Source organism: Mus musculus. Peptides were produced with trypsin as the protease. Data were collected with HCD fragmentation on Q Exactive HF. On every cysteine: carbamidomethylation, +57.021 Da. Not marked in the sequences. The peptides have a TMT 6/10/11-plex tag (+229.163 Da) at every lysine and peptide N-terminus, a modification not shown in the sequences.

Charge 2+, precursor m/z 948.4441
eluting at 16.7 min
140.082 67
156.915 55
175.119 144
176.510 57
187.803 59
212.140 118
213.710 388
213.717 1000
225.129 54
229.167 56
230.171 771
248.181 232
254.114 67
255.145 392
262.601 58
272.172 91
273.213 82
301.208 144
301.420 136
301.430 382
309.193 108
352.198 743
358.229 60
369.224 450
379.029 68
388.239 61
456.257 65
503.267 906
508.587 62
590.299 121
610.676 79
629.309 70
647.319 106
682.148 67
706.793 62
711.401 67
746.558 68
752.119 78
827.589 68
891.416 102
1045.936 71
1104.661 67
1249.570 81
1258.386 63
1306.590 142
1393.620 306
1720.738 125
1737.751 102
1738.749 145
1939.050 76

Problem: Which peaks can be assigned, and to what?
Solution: b3 (503.267); tag ion (230.171); y3-NH3 (352.198); y3 (369.224); y2-NH3 (255.145); y15 (1393.620); b1 (301.208); y1 (175.119); y14 (1306.590); b4 (590.299); b5 (647.319); y9 (891.416); y2 (272.172); a1 (273.213); y13 (1249.570); b5-H2O (629.309); y4 (456.257); b2 (388.239)

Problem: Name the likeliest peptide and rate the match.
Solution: ASDSGPSSSSSSSSSPPR - 0.99

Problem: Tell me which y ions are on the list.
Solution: y1, y2, y3, y4, y9, y13, y14 and y15.

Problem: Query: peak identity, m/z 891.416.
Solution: Peak at m/z 891.416, assigned y9: the last 9 residues (SSSSSSPPR), charge 1+.

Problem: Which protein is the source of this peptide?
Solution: Drebrin (Dbn1, Q9QXS6), residues 330 to 347.

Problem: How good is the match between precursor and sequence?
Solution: The calculated m/z is 948.4426, so the error is +1.5 ppm.